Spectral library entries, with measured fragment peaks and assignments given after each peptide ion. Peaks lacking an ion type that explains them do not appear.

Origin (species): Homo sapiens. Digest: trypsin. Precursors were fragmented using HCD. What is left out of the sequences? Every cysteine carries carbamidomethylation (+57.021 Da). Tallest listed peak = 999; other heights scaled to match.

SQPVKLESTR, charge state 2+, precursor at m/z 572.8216
169.134 (77) [int(PV-CO)] 175.119 (35) [y1] 197.128 (48) [int(PV)] 199.073 (62) [b2-NH3] 216.098 (309) [b2] 363.198 (65) [y3] 367.212 (37) [y6^2+] 465.275 (590) [y8^2+] 492.243 (59) [y4] 520.301 (48) [y9-H2O^2+]
520.798 (58) [y9-NH3^2+] 605.322 (180) [y5] 733.420 (335) [y6] 832.484 (69) [y7] 929.541 (999) [y8]
Confidence in the match: 0.99

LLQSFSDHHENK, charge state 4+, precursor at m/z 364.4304
110.072 (79) [Imm-H] 120.081 (781) [Imm-F] 129.103 (156) [y1-H2O] 147.113 (68) [y1] 198.088 (94) [int(QS-H2O)] 199.181 (366) [a2] 216.099 (85) [int(QS)] 227.176 (137) [b2] 242.151 (113) [int(LQ)] 261.156 (164) [y2]
289.464 (81) [y7^3+] 332.662 (315) [y5^2+] 355.235 (99) [b3] 390.172 (117) [y6^2+] 424.256 (100) [b4-H2O] 424.687 (388) [y7-H2O^2+] 433.692 (999) [y7^2+] 442.267 (154) [b4] 507.227 (179) [y8^2+] 527.259 (144) [y4]
541.735 (102) [y9-H2O^2+] 550.743 (261) [y9^2+] 606.258 (195) [y10-NH3^2+]
Confidence in the match: 0.99